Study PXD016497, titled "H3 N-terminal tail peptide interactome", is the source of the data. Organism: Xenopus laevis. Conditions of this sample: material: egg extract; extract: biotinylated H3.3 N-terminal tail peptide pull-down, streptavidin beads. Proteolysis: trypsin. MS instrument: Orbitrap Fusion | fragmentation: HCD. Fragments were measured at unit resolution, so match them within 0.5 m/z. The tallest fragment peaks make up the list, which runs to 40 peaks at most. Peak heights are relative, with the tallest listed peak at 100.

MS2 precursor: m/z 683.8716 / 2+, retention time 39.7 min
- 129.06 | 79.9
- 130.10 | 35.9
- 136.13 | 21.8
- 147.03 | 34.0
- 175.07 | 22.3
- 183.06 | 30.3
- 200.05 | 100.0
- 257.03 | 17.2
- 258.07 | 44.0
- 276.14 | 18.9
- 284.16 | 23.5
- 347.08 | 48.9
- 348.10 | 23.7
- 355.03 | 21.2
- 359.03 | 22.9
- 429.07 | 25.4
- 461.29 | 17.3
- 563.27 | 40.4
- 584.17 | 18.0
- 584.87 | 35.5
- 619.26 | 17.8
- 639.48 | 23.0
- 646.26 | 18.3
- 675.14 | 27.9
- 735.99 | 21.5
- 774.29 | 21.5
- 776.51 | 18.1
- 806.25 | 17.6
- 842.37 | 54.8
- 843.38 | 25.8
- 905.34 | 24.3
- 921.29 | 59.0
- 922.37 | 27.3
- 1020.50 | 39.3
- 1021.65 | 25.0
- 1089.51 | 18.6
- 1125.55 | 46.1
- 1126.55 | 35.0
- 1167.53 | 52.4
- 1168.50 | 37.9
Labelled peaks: 147.03 [y1], 646.26 [y5], 774.29 [y6], 921.29 [y7], 461.29 [y7++], 1020.50 [y8], 1167.53 [y9], 584.17 [y9++], 200.05 [b2], 347.08 [b3], 129.06 [y1-H2O], 257.03 [y2-H2O], 258.07 [y2-NH3], 639.48 [y10-H2O++], 183.06 [b2-NH3], 429.07 [b4-NH3], 922.37 [y7 isotope], 1021.65 [y8 isotope], 1168.50 [y9 isotope]
ID: AQFVFKEIEQK
Estimated confidence: almost certain
Close rivals: none close
Mods: none
Monoisotopic mass: 1365.7293 Da
Explained intensity: 56%
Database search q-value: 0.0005
From protein: Sterol carrier protein 2 (scp2.L, Q640H2)
Position in protein: 422-432
Protein's organism: Xenopus laevis
Measured neutral mass: 1365.729 Da